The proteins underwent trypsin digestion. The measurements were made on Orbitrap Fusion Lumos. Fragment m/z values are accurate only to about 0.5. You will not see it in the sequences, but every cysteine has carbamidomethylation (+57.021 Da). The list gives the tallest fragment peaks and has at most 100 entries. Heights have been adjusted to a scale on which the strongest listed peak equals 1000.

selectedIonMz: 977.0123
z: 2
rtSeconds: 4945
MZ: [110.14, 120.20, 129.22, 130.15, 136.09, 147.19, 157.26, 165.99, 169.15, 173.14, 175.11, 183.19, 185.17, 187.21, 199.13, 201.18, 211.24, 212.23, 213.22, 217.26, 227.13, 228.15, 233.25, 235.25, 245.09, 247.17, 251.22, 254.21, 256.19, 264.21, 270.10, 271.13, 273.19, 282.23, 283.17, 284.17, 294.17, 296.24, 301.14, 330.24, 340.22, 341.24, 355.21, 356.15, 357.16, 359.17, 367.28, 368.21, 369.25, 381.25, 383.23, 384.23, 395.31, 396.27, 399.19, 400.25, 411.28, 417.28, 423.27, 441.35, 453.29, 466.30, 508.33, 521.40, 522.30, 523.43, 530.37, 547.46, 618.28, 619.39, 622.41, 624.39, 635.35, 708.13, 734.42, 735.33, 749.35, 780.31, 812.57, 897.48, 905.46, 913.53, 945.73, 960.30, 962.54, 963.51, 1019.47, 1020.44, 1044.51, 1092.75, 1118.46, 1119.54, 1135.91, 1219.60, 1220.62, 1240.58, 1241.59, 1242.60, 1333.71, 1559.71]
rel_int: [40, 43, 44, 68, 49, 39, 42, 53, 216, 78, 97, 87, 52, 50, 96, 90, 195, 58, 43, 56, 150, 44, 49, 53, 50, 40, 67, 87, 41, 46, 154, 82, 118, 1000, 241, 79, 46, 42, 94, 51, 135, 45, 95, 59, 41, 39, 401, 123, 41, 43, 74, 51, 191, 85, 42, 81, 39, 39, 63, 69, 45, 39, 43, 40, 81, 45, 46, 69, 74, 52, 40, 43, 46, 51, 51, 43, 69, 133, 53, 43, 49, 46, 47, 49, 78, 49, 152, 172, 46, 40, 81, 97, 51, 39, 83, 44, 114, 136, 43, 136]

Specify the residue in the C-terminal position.
R (arginine).

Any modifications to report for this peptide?
Yes, the peptide carries dioxidation on W15.

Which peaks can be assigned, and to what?
175.11 is y1 +R, 417.28 is y3 +QN, 635.35 is y4 +W(diox), 749.35 is y5 +N, 905.46 is y7 +GV, 962.54 is y8 +G, 1019.47 is y9 +G, 1118.46 is y10 +V, 1219.60 is y11 +T, 780.31 is y14(2+) +PEL, 211.24 is b2 +LP, 282.23 is b3 +A, 395.31 is b4 +I, 734.42 is b7 +PEL, 399.19 is y3-H2O, 400.25 is y3-NH3, 618.28 is y4-NH3, 264.21 is b3-H2O, 183.19 is a2, 254.21 is a3, 367.28 is a4, 963.51 is y8 isotope

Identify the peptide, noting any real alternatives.
LPAIPELTVGGGVNW(diox)QNR
Reliability: good, 90%

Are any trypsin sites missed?
None present.

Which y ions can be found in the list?
y1, y3, y4, y5, y7, y8, y9, y10, y11 and y14.

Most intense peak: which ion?
Peak at m/z 282.23, assigned b3: the first 3 residues (LPA), charge 1+.